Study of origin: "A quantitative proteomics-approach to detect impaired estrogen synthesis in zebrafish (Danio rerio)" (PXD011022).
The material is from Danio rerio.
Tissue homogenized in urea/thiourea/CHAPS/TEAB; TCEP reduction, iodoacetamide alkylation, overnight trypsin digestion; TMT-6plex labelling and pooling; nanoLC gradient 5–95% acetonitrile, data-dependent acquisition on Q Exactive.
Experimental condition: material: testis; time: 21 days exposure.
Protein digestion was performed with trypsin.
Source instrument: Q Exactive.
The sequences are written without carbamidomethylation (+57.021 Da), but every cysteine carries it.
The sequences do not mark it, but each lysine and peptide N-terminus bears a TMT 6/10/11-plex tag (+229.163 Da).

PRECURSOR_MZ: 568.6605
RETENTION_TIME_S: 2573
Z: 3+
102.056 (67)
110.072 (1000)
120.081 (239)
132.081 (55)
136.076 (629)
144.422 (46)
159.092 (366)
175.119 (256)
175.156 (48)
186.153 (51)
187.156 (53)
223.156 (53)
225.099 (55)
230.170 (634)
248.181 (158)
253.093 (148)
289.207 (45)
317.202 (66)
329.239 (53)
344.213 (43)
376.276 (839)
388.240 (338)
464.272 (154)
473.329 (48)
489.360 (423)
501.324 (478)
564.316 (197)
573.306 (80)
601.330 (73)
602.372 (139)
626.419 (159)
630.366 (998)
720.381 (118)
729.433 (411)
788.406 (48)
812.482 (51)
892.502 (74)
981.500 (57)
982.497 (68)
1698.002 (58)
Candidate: SALQ[Deamidated]VYADHLK
Certainty: 99%
Modified residues: deamidation on Q4 | Molecular formula: C72[13C]8H128N16[15N]2O22 | Calculated mass: 1702.9660 Da | Mass error: -3.7 ppm | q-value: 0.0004 | Protein: Apolipoprotein A-Ib (apoa1b, A0A0R4IKF0) | Residues: 34-44 | Observed mass: 1702.960 Da | Order taken from the database: A7-D8
Fragment matches: 110.072 (imm H); 136.076 (imm Y); 225.099 (internal DH-CO); 230.170 (tag ion); 253.093 (internal DH); 289.207 (a1); 317.202 (b1); 376.276 (y1); 388.240 (b2); 473.329 (a3); 489.360 (y2); 501.324 (b3); 602.372 (a4); 626.419 (y3); 630.366 (b4); 729.433 (b5); 812.482 (y5); 892.502 (b6)